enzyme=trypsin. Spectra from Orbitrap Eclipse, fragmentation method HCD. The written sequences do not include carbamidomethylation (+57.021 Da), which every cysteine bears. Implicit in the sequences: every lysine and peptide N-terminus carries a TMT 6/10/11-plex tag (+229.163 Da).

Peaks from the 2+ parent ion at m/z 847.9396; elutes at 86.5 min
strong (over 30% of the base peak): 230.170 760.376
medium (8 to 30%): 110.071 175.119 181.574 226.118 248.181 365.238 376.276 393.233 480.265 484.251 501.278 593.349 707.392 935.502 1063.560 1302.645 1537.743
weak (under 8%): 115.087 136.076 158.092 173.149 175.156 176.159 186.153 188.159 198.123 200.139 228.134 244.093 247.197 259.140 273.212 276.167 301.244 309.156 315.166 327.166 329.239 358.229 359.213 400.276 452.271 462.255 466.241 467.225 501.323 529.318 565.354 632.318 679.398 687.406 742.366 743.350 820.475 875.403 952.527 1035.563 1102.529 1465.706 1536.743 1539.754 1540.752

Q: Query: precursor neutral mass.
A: Multiplying (m/z − 1.00728) by 2 gives a neutral mass of 1693.865 Da.

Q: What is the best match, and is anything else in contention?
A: YSINIDQMPQTR
Confidence: near certain, 99%

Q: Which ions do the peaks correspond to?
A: 175.119 y1+ | 276.167 y2+ | 501.278 y4+ | 632.318 y5+ | 760.376 y6+ | 875.403 y7+ | 1102.529 y9+ | 1302.645 y11+ | 393.233 b1+ | 480.265 b2+ | 593.349 b3+ | 707.392 b4+ | 820.475 b5+ | 935.502 b6+ | 1063.560 b7+ | 158.092 y1-NH3+ | 259.140 y2-NH3+ | 484.251 y4-NH3+ | 742.366 y6-H2O+ | 743.350 y6-NH3+ | 462.255 b2-H2O+ | 365.238 a1+ | 452.271 a2+ | 565.354 a3+ | 679.398 a4+ | 1035.563 a7+ | 198.123 internal-PQ-CO | 200.139 internal-IN-CO | 226.118 internal-PQ | 228.134 internal-IN | 244.093 internal-DQ | 309.156 internal-PQT-H2O | 315.166 internal-SIN | 327.166 internal-PQT | 136.076 imm Y | 230.170 intact tag

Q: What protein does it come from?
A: Adhesion G protein-coupled receptor B1 (Adgrb1, Q3UHD1), residues 1363 to 1374.

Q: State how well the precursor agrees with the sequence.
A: Calculated m/z: 847.9403; error: -0.8 ppm.